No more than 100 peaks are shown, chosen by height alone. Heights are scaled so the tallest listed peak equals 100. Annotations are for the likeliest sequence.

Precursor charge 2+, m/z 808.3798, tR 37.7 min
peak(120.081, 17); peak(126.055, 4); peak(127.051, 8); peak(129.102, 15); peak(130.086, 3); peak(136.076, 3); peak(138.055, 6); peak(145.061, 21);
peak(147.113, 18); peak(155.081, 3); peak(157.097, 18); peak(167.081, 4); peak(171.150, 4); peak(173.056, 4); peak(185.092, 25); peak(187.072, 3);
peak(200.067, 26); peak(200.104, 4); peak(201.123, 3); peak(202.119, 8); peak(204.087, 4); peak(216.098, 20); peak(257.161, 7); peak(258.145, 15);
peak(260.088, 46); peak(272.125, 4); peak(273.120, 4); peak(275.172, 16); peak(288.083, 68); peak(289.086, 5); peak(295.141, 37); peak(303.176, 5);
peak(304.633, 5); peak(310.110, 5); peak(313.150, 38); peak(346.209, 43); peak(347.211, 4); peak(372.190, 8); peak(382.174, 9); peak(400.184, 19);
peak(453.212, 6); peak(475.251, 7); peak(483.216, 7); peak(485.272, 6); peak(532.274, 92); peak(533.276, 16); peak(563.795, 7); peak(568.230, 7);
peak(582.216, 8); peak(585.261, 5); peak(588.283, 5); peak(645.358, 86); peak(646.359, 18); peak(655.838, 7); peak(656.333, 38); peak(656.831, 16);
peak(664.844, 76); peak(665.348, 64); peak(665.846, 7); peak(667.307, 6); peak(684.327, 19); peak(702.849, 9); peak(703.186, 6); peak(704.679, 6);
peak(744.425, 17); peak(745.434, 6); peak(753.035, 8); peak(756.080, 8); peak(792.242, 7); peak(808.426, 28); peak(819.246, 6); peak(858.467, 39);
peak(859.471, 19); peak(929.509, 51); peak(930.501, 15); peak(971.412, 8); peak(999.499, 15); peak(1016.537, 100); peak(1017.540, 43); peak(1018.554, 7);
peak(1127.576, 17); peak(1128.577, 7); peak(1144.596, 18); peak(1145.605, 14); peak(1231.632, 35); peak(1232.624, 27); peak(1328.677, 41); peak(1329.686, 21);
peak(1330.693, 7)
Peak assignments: y1-H2O = 129.102; y1-NH3 = 130.086; a1 = 145.061; y1 = 147.113; int(PS-CO) = 157.097; int(PS-H2O) = 167.081; b1 = 173.056; int(PS) = 185.092; int(GE) = 187.072; int(AQ) = 200.104; int(SQ) = 216.098; y2-H2O = 257.161; y2-NH3 = 258.145; a2 = 260.088; int(SAN) = 273.120; y2 = 275.172; b2 = 288.083; b2 isotope = 289.086; int(PSQ-H2O) = 295.141; int(PSQ) = 313.150; y3 = 346.209; y3 isotope = 347.211; int(SANV) = 372.190; int(PSQS) = 400.184; y4 = 475.251; y5 = 532.274; y5 isotope = 533.276; y11-H2O 2+ = 563.795; b5-H2O = 582.216; int(PSQSAN) = 585.261; y6 = 645.358; y6 isotope = 646.359; y13-H2O 2+ = 655.838; y13-NH3 2+ = 656.333; y13-NH3 2+ isotope = 656.831; y13 2+ = 664.844; y13 2+ isotope = 665.348; y13 2+ 2nd isotope = 665.846; y7 = 744.425; y7 isotope = 745.434; y8 = 858.467; y8 isotope = 859.471; y9 = 929.509; b9 = 971.412; y10 = 1016.537; y10 isotope = 1017.540; y11-NH3 = 1127.576; y11-NH3 isotope = 1128.577; y11 = 1144.596; y11 isotope = 1145.605; y12 = 1231.632; y13 = 1328.677; y13 isotope = 1329.686; y13 2nd isotope = 1330.693
Interpretation: (+57.02)-DDPSQSANVLGEAQK (prob. 75%); alternatively D(+57.02)DPSQSANVLGEAQK (prob. 10%)
Same sequence; the site is what is uncertain.
Protein match: Immunoglobulin G-binding protein A (spa, P38507)
Species: Staphylococcus aureus
Observed mass: 1614.745 Da

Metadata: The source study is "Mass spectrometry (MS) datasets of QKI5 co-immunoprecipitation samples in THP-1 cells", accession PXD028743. Species sampled: Homo sapiens. Sample conditions: strain: THP-1; material: nuclear lysate; treatment: IgG control immunoprecipitation. Proteins were proteolysed with trypsin. The spectra come from Q Exactive, and fragmentation was by HCD.